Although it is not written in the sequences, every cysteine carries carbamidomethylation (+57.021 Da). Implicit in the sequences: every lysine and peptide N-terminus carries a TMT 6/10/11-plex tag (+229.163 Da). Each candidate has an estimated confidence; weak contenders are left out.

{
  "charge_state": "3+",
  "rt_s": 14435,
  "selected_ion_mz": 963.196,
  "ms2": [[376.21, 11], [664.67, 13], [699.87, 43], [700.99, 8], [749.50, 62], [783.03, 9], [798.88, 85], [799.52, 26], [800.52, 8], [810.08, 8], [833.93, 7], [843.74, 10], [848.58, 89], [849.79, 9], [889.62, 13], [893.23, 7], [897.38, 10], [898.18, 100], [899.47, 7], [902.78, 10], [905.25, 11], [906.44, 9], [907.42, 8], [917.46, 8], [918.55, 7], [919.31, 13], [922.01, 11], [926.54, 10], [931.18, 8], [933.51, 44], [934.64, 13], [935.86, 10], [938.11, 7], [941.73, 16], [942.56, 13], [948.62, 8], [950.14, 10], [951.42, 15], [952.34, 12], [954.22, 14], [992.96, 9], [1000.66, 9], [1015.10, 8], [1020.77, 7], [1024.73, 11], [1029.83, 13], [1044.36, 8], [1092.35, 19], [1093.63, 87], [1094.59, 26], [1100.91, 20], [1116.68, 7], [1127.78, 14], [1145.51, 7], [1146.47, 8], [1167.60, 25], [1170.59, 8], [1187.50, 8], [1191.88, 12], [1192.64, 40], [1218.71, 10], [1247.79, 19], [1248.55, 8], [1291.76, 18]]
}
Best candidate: GLLCGLGAGVAEAVVVVCPMETVK 90%
PTMs: only the fixed ones | Formula: C121[13C]8H221N29[15N]2O36S3 | Bonds covered: 10 of 23 | Protein match: Tricarboxylate transport protein, mitochondrial (Slc25a1, P32089) | Organism: Rattus norvegicus | Observed mass: 2886.566 Da
Peak labels: y1 = 376.21, b12 2+ = 664.67, b13 2+ = 699.87, b14 2+ = 749.50, b15 2+ = 798.88, b16 2+ = 848.58, b17 2+ = 898.18, y6 = 933.51, y6 M+1 = 934.64, a9 = 1000.66, b20 2+ = 1092.35, y7 = 1093.63, y7 M+1 = 1094.59, b10 = 1127.78, y8 = 1192.64, b23-H2O 2+ = 1247.79, y9 = 1291.76

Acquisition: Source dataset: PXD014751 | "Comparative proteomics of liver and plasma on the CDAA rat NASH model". Sampled organism(s): Rattus norvegicus. Conditions of this sample: strain: Han Wistar (RjHan:WI); time: 12 weeks on diet; diet: CDAA and CSAA animals mixed in one TMT plex. Enzyme: trypsin. Instrument = Orbitrap Fusion Lumos; fragmentation = CID. The fragment scans are low resolution (about ±0.5 m/z).